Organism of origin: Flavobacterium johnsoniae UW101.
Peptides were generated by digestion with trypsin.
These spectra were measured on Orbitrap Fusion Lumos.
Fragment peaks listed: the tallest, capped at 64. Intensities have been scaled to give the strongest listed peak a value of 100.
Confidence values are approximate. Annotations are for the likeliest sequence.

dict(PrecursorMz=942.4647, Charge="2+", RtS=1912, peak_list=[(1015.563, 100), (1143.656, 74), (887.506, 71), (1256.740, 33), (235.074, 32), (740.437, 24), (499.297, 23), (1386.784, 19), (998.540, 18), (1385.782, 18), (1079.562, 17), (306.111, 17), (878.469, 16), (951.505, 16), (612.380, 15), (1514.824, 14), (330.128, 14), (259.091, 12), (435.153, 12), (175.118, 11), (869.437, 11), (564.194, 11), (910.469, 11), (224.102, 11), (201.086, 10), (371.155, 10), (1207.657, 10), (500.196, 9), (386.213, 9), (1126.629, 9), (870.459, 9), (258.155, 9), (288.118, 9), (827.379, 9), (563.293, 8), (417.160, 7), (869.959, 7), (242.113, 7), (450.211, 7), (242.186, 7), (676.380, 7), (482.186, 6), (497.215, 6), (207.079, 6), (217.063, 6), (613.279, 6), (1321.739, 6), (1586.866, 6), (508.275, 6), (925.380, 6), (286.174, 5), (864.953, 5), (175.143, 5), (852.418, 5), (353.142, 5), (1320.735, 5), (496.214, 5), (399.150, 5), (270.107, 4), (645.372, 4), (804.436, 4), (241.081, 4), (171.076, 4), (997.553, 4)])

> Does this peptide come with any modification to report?
Yes. The peptide carries the following: oxidation on M1 and oxidation on M14.

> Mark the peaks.
mz,ion
175.118,y1+
450.211,y3+
563.293,y4+
676.380,y5+
804.436,y6+
951.505,y7+
1079.562,y8+
1207.657,y9+
1320.735,y10+
235.074,b2+
306.111,b3+
435.153,b4+
564.194,b5+
258.155,y2-CH4SO+
386.213,y3-CH4SO+
499.297,y4-CH4SO+
612.380,y5-CH4SO+
740.437,y6-CH4SO+
887.506,y7-CH4SO+
1015.563,y8-CH4SO+
1143.656,y9-CH4SO+
1256.740,y10-CH4SO+
1385.782,y11-CH4SO+
1514.824,y12-CH4SO+
171.076,b2-CH4SO+
217.063,b2-H2O+
242.113,b3-CH4SO+
371.155,b4-CH4SO+
500.196,b5-CH4SO+
613.279,b6-CH4SO+
869.437,b8-CH4SO+
207.079,a2+
910.469,p-CH4SO++
1321.739,y10+ iso1
1386.784,y11-CH4SO+ iso1

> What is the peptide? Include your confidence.
M[Oxidation]SAEELKQFQILQM[Oxidation]R
Match probability: 99%

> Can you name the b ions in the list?
b2, b3, b4 and b5.

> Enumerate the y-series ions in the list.
y1, y3, y4, y5, y6, y7, y8, y9 and y10.

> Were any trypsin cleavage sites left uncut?
1 in total, after K7.

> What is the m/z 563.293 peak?
Assignment for m/z 563.293: y4+, i.e. the last 4 residues (LQMR), charge 1+.